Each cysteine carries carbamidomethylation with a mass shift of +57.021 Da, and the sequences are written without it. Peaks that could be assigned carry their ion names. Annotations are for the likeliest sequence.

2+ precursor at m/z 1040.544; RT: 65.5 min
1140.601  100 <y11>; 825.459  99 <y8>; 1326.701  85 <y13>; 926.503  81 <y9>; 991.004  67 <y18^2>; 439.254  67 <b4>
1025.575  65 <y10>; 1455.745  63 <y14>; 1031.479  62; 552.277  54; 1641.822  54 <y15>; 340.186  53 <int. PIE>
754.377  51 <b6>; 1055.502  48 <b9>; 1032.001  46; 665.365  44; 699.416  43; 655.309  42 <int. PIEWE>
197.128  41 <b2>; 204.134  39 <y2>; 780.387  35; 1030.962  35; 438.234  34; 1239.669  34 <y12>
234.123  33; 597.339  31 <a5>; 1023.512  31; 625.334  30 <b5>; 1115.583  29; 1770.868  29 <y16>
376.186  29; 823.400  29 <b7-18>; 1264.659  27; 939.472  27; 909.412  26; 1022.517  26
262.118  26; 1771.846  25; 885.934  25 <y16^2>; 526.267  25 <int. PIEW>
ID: VPIEWESVDVTPVRGPDGK (confident)
Modifications: none
Monoisotopic mass: 2079.0637 Da
Share of listed intensity explained: 65%
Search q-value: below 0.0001
Observed mass: 2079.073 Da
Residues whose order the peaks leave open: P12-D17, G18-K19

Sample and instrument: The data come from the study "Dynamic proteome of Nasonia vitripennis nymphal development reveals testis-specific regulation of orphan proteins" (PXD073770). Sample from Nasonia vitripennis. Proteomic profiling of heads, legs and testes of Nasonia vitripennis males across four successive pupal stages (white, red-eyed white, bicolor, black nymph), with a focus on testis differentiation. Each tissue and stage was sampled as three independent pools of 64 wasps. Digest: trypsin. Instrument | Q Exactive HF.